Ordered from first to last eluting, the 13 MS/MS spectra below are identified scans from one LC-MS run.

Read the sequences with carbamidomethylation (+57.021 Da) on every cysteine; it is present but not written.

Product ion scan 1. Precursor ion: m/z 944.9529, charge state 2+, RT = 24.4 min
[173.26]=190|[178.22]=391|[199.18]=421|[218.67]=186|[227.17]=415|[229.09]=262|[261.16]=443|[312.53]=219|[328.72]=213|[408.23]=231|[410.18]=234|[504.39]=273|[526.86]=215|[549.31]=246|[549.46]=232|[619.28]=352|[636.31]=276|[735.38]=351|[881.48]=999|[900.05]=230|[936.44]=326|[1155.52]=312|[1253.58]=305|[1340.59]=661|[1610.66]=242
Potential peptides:
1. IIANHSGQSMDVNNFNK: high
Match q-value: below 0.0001 | Measured neutral mass: 1887.891 Da
Fragment assignments: y12 (1340.59), y2 (261.16), a2 (199.18), b2 (227.17), y5-17 (619.28), y6 (735.38), precursor-17^2+ (936.44), y5 (636.31), internal NN (229.09), b5 (549.31), internal ANHS (410.18), y3 (408.23)

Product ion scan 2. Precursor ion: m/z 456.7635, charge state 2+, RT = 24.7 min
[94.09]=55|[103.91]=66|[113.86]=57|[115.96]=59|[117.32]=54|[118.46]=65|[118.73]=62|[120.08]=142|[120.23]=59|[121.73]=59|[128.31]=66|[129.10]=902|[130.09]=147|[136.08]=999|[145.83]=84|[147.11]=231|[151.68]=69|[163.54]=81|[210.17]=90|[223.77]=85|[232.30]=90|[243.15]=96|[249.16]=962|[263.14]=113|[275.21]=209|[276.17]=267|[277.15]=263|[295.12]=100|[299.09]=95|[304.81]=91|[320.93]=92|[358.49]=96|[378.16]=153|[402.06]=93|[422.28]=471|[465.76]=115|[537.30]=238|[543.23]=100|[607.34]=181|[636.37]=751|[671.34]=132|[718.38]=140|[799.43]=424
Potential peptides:
1. LYVDFKK: very high
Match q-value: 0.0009 | Measured neutral mass: 911.512 Da
Fragment assignments: Y immonium (136.08), a2 (249.16), y1-18 (129.10), y5 (636.37), y3 (422.28), y6 (799.43), internal FK (276.17), b2 (277.15), y4 (537.30), y1 (147.11), y2 (275.21), internal YVD (378.16), y1-17 (130.09), F immonium (120.08), internal YV (263.14)

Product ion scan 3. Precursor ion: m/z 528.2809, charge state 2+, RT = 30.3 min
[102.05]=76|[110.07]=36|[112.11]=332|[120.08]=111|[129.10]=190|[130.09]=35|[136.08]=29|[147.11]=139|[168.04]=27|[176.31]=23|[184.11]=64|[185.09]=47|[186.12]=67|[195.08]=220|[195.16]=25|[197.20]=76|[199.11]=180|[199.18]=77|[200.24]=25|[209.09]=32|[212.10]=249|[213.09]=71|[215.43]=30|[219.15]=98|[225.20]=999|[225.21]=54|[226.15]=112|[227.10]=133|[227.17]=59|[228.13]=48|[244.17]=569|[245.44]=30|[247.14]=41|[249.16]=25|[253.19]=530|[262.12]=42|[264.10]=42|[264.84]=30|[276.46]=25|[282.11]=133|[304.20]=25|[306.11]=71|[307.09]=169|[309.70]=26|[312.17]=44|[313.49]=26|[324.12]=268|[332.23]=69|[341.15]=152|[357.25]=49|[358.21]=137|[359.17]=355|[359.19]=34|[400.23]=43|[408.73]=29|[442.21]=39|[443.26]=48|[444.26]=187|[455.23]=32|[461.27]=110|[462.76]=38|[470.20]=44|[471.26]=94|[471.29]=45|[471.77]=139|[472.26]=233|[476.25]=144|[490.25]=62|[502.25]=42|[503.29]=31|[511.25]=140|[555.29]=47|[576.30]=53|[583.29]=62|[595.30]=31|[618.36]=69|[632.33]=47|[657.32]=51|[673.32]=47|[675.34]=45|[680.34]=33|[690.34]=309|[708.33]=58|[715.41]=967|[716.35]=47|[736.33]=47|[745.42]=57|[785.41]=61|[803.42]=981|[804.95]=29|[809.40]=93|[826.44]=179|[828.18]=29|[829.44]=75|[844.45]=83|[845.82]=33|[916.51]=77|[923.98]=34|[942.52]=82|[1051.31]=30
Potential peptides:
1. NPEPFNIPK: very high
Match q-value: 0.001 | Measured neutral mass: 1054.547 Da
Fragment assignments: y6 (715.41), y2 (244.17), internal PFN (359.17), b3-17 (324.12), b2 (212.10), internal PFNI (472.26), b2-17 (195.08), y1-18 (129.10), y7-18 (826.44), b3 (341.15), y1 (147.11), y6^2+ (358.21), y2-18 (226.15), F immonium (120.08), y8^2+ (471.26), y7 (844.45), E immonium (102.05), y5 (618.36), a2 (184.11), y3 (357.25), y4 (471.29), y1-17 (130.09)

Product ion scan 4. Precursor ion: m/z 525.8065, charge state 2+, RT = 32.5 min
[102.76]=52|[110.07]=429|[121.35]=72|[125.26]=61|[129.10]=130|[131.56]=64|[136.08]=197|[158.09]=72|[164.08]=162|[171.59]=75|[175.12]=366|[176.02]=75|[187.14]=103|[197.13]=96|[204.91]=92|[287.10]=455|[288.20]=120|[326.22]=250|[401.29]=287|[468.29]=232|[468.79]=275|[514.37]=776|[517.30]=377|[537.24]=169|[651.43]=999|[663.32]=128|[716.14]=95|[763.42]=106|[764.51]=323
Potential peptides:
1. DGNLHLLIR: very high
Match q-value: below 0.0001 | Measured neutral mass: 1049.598 Da
Fragment assignments: y5 (651.43), y4 (514.37), b3 (287.10), H immonium (110.07), precursor-17^2+ (517.30), y1 (175.12), y6 (764.51), y3 (401.29), y5^2+ (326.22), y8^2+ (468.29), b5 (537.24), y2 (288.20), b7 (763.42), y1-17 (158.09)

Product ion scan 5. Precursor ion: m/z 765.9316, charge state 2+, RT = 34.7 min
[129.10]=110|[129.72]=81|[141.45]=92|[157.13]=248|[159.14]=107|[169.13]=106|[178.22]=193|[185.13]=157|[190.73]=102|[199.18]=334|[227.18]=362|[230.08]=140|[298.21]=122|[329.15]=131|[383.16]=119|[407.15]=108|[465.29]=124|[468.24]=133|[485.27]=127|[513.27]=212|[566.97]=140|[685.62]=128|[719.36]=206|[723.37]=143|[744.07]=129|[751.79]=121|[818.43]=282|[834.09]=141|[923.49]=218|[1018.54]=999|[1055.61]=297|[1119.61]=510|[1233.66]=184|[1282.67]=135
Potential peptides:
1. LLANPVSINTTM(+15.99)IK: high
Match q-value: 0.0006 | Measured neutral mass: 1529.849 Da
Fragment assignments: y10 (1119.61), b2 (227.18), a2 (199.18), y10-64 (1055.61), y8 (923.49), y11 (1233.66), y6 (723.37), b3 (298.21), y1-18 (129.10)
Looks chimeric with: ALDNVSIVTEDNLK [z=2] - b2 (185.13), b5 (513.27), y6 (719.36), y7 (818.43), y9 (1018.54)

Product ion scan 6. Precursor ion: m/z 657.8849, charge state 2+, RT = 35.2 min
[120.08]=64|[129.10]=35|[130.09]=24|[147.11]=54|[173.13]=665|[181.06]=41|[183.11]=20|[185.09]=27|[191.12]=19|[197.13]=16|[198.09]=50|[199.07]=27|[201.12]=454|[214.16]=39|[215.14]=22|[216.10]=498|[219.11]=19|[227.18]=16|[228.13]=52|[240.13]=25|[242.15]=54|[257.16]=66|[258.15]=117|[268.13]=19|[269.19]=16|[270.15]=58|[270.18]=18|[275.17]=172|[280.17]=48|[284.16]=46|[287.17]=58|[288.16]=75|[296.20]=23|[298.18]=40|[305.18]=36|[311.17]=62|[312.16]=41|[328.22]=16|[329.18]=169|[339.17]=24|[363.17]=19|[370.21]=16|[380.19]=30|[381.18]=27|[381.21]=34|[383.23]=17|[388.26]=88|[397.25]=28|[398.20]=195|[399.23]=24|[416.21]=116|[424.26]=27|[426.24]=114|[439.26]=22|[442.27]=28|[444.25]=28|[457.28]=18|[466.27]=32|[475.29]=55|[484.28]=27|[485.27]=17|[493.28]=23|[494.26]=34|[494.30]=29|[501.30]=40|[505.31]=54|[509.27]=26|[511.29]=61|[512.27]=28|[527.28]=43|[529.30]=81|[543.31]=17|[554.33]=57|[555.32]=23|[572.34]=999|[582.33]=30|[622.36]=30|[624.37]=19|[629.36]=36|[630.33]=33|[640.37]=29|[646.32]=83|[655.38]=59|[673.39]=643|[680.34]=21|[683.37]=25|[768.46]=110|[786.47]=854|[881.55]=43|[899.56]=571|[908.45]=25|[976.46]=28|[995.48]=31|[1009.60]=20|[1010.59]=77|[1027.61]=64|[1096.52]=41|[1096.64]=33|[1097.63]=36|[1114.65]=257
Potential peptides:
1. SLSQILTPSIQK: very high
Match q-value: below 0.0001 | Measured neutral mass: 1313.755 Da
Fragment assignments: y5 (572.34), y7 (786.47), a2 (173.13), y6 (673.39), y8 (899.56), internal SQ (216.10), b2 (201.12), y10 (1114.65), b4-18 (398.20), y2 (275.17), internal LSQ (329.18), y2-17 (258.15), b4 (416.21), internal PSIQ (426.24), y7-18 (768.46), y3 (388.26), b5 (529.30), y9-17 (1010.59), b3 (288.16), y2-18 (257.16), y9 (1027.61), internal LSQ-18 (311.17), b5-18 (511.29), y6-18 (655.38), b3-18 (270.15), y5-18 (554.33), y4 (475.29), y1 (147.11), y9-18^2+ (505.31), internal QI (242.15), internal SQ-18 (198.09), internal PSI-18 (280.17), y8-18 (881.55), internal PSI (298.18), a5 (501.30), internal QI-28 (214.16), y10-17 (1097.63), y1-18 (129.10), y10-18 (1096.64), b5-17 (512.27), internal LSQI (442.27), internal PS (185.09), internal LTPS (399.23), y1-17 (130.09), y5-17 (555.32), internal LT (215.14), y9-18 (1009.60), b2-18 (183.11), b6-18 (624.37), y4-18 (457.28), internal LT-18 (197.13), internal ILT (328.22), internal IL (227.18)
Looks chimeric with: FATSDLNDLYR [z=2] - b2 (219.11), y5 (680.34), y7 (908.45), y8 (995.48), y9 (1096.52)

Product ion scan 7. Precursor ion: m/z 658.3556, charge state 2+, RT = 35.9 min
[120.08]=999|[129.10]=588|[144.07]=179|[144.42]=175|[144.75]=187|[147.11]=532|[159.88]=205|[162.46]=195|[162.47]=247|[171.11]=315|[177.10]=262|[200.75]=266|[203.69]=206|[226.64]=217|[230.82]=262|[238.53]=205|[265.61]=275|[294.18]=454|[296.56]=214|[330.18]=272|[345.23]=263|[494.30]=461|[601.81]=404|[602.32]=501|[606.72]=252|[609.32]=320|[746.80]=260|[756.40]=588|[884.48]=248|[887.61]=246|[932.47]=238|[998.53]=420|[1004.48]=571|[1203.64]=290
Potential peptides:
1. IGFNKFDISFK: very high
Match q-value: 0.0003 | Measured neutral mass: 1314.697 Da
Fragment assignments: F immonium (120.08), y1-18 (129.10), y6 (756.40), y1 (147.11), y10^2+ isotope (602.32), y4 (494.30), y2 (294.18), y8 (998.53), y10^2+ (601.81), y5 (609.32), b2 (171.11), y7 (884.48)

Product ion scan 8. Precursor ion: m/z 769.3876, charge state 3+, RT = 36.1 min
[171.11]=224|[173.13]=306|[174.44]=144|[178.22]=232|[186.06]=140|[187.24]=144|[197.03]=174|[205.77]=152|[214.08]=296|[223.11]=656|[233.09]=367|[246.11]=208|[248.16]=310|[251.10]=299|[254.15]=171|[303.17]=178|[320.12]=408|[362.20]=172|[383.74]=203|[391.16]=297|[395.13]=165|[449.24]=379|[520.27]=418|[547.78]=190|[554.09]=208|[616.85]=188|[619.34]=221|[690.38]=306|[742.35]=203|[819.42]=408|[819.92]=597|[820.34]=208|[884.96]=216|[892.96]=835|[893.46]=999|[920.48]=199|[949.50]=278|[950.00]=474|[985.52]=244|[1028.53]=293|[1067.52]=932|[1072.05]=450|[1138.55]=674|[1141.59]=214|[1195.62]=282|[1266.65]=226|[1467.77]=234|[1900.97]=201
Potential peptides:
1. YSSALFGYNNRFPVAVASNTK: very high
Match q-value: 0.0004 | Measured neutral mass: 2305.141 Da
Fragment assignments: y16^2+ isotope (893.46), y16^2+ (892.96), a2 (223.11), y15^2+ isotope (819.92), y17^2+ isotope (950.00), y20^2+ (1072.05), y5 (520.27), b3-18 (320.12), y15^2+ (819.42), y4 (449.24), b2-18 (233.09), y2 (248.16), y7 (690.38), b2 (251.10), b4-18 (391.16), y19^2+ (1028.53), y17^2+ (949.50), internal VA (171.11), y6 (619.34), internal SSA (246.11), y3 (362.20)

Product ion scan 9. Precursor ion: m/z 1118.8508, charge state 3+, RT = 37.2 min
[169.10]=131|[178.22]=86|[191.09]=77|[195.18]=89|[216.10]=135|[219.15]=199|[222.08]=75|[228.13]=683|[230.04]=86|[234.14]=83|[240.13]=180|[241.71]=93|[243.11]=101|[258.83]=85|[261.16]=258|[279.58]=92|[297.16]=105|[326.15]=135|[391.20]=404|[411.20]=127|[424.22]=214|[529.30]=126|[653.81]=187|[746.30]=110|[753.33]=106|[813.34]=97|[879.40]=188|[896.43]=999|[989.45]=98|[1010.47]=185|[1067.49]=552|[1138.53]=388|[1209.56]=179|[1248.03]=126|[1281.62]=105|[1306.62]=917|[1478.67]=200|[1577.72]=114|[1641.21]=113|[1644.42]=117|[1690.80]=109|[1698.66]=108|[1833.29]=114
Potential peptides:
1. LNYVNQNYKDYSQFVGDPAAGNPNNFYGGK: high
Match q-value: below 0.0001 | Measured neutral mass: 3353.531 Da
Fragment assignments: y8 (896.43), y13 (1306.62), b2 (228.13), y10 (1067.49), b3 (391.20), y11 (1138.53), y3 (261.16), y4 (424.22), y15 (1478.67), y8-17 (879.40), y13^2+ (653.81), y9 (1010.47), internal PAA (240.13), y12 (1209.56), internal NPN (326.15), internal SQ (216.10), internal PA (169.10), internal PAAGN (411.20), internal PAAG (297.16), internal NQ (243.11)

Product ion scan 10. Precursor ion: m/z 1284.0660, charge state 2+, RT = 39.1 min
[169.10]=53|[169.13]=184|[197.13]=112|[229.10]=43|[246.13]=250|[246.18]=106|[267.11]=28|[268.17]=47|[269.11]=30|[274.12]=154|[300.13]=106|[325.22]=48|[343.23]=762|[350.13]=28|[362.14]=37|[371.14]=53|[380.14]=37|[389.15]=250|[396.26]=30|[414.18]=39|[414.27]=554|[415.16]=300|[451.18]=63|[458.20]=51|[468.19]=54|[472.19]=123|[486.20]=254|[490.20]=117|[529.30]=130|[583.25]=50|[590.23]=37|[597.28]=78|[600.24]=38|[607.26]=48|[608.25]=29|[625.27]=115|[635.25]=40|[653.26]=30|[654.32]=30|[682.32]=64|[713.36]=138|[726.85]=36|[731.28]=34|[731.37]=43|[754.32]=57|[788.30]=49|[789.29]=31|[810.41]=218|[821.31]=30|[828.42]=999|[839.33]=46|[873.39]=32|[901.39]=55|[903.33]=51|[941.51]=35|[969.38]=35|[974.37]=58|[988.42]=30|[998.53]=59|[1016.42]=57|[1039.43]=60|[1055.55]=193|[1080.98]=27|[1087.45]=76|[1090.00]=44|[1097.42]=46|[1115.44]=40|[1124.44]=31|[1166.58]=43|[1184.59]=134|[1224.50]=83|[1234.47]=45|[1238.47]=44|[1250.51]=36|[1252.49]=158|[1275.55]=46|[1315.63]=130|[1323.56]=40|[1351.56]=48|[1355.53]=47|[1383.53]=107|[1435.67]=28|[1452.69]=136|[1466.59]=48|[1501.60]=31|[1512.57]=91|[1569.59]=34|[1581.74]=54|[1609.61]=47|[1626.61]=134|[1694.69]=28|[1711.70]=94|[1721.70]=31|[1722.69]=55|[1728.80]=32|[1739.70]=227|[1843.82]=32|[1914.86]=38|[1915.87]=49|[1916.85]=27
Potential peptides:
1. CLDTYADFEHMEGGIPW(+15.99)DAPVK: very high
Measured neutral mass: 2566.117 Da
Fragment assignments: y7 (828.42), y3 (343.23), y4 (414.27), internal PW(+15.99)D (415.16), internal PW(+15.99)DA (486.20), a2 (246.13), b3 (389.15), b15 (1739.70), y7-18 (810.41), y10 (1055.55), internal PV-28 (169.13), b10 (1252.49), b2 (274.12), y6-18 (713.36), y13 (1452.69), y11 (1184.59), b14 (1626.61), y5 (529.30), y12 (1315.63), b4-18 (472.19), b4 (490.20), internal PV (197.13), b11 (1383.53), y2 (246.18), internal PW(+15.99) (300.13), a15 (1711.70), b12 (1512.57), a10 (1224.50), a9 (1087.45), internal PW(+15.99)DAPV (682.32), internal DTYA (451.18), y9 (998.53), y14 (1581.74), internal AP (169.10), b3-18 (371.14), internal PW(+15.99)DAP (583.25), y17 isotope (1915.87), y3-18 (325.22), internal GIP (268.17), a11 (1355.53), b9-18 (1097.42), b7 (839.33), precursor-17^2+ (1275.55), b10-18 (1234.47), y19^2+ (1090.00), y11-18 (1166.58), y6 (731.37), b9 (1115.44), b5-18 (635.25), internal FEH (414.18), y17 (1914.86), internal DTY (380.14), internal DTY-18 (362.14), y13^2+ (726.85), y8 (941.51), b13 (1569.59), y15 (1728.80), y16 (1843.82), b15-18 (1721.70), b7-18 (821.31), b5 (653.26), y4-18 (396.26), internal HM (269.11), internal YAD (350.13), internal EH (267.11), y13-17 (1435.67), y19-18^2+ (1080.98)

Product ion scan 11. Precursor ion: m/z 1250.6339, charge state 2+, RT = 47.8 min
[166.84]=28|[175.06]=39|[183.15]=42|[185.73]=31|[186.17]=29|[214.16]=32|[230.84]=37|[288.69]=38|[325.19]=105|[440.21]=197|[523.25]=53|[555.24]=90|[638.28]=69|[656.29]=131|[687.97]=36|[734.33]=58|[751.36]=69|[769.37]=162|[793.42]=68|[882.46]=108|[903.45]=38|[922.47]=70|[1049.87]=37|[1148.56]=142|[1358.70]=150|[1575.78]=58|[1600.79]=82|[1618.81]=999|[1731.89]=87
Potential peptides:
1. DPLNDTLIPYPLPEEGTVTYPR: high
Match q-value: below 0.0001 | Measured neutral mass: 2499.253 Da
Fragment assignments: y14 (1618.81), b4 (440.21), b7 (769.37), y12 (1358.70), y10 (1148.56), b6 (656.29), b8 (882.46), internal PLN (325.19), b5 (555.24), y15 (1731.89), y14-18 (1600.79), y8 (922.47), b6-18 (638.28), b7-18 (751.36), y7 (793.42)

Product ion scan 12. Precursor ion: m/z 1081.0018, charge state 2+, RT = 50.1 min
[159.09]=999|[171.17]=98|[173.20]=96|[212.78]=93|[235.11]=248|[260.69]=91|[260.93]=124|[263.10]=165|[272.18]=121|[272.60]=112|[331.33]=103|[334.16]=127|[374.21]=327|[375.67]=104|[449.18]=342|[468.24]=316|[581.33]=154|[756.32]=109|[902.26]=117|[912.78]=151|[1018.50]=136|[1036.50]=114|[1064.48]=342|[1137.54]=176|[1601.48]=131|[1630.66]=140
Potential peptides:
1. DFWLANNYTYEYISSFK: high
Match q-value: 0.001 | Measured neutral mass: 2159.989 Da
Fragment assignments: W immonium (159.09), b3 (449.18), y4 (468.24), a2 (235.11), y9 (1137.54), b2 (263.10), y5 (581.33), internal FW (334.16), y8 (1036.50)

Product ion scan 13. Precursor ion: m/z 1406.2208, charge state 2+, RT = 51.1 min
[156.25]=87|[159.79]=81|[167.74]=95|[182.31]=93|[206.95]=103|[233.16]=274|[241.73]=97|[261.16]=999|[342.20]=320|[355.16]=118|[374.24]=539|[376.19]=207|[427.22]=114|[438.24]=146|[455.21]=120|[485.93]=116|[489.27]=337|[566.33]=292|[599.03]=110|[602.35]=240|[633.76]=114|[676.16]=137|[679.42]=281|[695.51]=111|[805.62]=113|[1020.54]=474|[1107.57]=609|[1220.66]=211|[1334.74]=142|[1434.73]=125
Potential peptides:
1. LFLIDLFEDENELISPEDIKYQK: high
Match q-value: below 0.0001 | Measured neutral mass: 2810.427 Da
Fragment assignments: b2 (261.16), y9 (1107.57), b3 (374.24), y8 (1020.54), internal FLID (489.27), internal LID (342.20), y4 (566.33), y5 (679.42), a2 (233.16), b5 (602.35), y10 (1220.66), internal DLF (376.19), y3 (438.24), internal PEDI (455.21)

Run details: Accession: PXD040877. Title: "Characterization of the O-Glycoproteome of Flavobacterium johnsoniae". Taxon: Flavobacterium johnsoniae UW101. The enzyme used for digestion was trypsin. MS used: Orbitrap Fusion Lumos.